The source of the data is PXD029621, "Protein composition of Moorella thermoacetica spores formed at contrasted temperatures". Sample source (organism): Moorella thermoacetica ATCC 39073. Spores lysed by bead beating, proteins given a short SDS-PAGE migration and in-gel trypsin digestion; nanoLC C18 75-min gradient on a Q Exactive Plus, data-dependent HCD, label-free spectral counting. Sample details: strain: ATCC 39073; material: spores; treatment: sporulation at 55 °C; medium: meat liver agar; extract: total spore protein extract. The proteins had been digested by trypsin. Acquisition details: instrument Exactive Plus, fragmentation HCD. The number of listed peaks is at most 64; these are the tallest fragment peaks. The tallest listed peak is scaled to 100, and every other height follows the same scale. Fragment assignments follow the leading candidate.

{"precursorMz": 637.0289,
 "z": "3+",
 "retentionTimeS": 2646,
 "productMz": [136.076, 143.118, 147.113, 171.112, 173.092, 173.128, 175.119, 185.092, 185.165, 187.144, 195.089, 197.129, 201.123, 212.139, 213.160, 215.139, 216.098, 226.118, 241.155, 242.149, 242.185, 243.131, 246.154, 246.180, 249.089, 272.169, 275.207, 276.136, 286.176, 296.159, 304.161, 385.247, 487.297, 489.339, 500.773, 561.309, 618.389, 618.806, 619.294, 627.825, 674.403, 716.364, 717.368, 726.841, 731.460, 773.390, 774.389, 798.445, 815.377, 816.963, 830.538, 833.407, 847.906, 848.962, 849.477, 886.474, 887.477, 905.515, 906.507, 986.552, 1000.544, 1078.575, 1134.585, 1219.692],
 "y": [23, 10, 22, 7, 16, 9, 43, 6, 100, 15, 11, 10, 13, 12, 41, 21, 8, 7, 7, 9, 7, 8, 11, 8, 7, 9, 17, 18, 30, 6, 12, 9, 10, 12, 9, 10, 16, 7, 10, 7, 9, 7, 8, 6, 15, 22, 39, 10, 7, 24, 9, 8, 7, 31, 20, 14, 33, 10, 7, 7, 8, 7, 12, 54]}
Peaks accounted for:
y1: 147.113
y2: 275.207
y4: 489.339
y5: 618.389
y6: 731.460
y7: 830.538
y10: 1219.692
y11^2+: 674.403
y13^2+: 798.445
y14^2+: 848.962
y15^2+: 905.515
b2: 213.160
y14-CH4SO^2+: 816.963
a2: 185.165
imm(Y): 136.076
Proposed peptide: VLTTM(+15.99)KPYEVIETIKK
How sure: 99%
Modified residues: oxidation on M5
Molecular formula: C87H149N19O26S
Calculated monoisotopic mass: 1908.0642 Da
Mass error: +0.4 ppm
Matched intensity: 40%
Order not shown by the fragments: T4-M5, P7-E9, T13-I14
Another precursor seems to contribute: TALVIGGGDGGVVR (2+, m/z 635.86): b2 173.092, y1 175.119, b3 286.176, b4 385.247, y5 487.297, y8 716.364, y9 773.390, y10 886.474